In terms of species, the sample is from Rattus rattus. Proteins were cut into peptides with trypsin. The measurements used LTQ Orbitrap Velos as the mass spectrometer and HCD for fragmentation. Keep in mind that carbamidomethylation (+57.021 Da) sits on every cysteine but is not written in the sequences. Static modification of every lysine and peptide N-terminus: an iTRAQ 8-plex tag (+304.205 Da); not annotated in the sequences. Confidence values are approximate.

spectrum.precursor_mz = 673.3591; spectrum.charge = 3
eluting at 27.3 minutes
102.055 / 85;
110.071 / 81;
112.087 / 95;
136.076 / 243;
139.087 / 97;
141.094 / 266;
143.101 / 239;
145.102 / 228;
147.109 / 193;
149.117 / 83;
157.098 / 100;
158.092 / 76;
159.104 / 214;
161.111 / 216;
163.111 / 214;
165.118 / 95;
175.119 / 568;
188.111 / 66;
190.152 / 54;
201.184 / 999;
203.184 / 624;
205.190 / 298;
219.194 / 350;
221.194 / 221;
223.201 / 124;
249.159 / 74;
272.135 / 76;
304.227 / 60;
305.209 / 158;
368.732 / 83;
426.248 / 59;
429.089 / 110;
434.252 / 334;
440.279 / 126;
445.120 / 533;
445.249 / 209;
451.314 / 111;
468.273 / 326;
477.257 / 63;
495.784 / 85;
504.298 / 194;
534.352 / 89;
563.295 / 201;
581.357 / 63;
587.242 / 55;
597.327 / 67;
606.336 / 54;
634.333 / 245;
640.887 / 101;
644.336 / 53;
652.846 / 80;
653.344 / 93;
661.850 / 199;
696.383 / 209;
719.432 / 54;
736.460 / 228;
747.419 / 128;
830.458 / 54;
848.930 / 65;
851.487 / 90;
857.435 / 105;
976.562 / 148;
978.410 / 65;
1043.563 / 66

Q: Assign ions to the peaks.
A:
ion	m/z
y1 +R	175.119
y3 +KE	736.460
y3++	368.732
y4 +D	851.487
y4++	426.248
y5++ +R	504.298
y7++ +AD	597.327
y8++ +E	661.850
b1 +Y	468.273
b2 +L	581.357
b3 +D	696.383
y1-NH3	158.092
y3-NH3	719.432
y5-NH3++	495.784
y8-H2O++	652.846
y8-NH3++	653.344
a1	440.279
imm. E	102.055
imm. R-NH3	112.087
imm. Y	136.076
tag ion	305.209

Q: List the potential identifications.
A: YLDEADRDKER
Probability: 0.99

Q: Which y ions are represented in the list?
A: y1, y3, y4, y5, y7 and y8.

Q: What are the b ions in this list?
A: b1, b2 and b3.

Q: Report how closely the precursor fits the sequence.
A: The m/z calculates to 673.3636, so the error is -6.7 ppm.

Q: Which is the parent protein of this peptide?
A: High mobility group protein 20A (Hmg20a, A0A8I6ATE6, Rattus norvegicus), residues 155 to 165.